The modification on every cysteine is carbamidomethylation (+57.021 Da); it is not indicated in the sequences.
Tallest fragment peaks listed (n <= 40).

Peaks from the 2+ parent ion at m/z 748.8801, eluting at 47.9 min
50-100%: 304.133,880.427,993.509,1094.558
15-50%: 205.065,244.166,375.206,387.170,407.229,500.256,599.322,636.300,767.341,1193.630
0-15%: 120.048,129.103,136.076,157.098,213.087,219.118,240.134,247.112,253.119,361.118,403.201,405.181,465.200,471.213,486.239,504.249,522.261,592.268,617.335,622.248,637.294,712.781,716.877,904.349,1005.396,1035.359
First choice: VGM[Oxidation]VTIIMNDYPK
Confidence in the match: almost certain
Mods: oxidation on M3
Molecular formula: C66H109N15O20S2
Calculated mass: 1495.7415 Da
Source protein: Signal peptidase complex catalytic subunit SEC11C (SEC11C, Q9BY50)
Residues whose order the peaks leave open: V1-G2, P12-K13
Fragment annotation:
129.103	a2
136.076	immonium Y
157.098	b2
205.065	internal-GM[Oxidation]
219.118	internal-M[Oxidation]V-CO
240.134	b3-CH4SO
244.166	y2
247.112	internal-M[Oxidation]V
304.133	b3
361.118	internal-MND
375.206	a4
403.201	b4
405.181	internal-GM[Oxidation]VT
407.229	y3
486.239	b5-H2O
504.249	b5
522.261	y4
599.322	b6-H2O
617.335	b6
636.300	y5
716.877	precursor-CH4SO²⁺
767.341	y6
880.427	y7
993.509	y8
1094.558	y9
1193.630	y10

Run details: The sample analysed here came from Homo sapiens. The peptide ions were fragmented by HCD.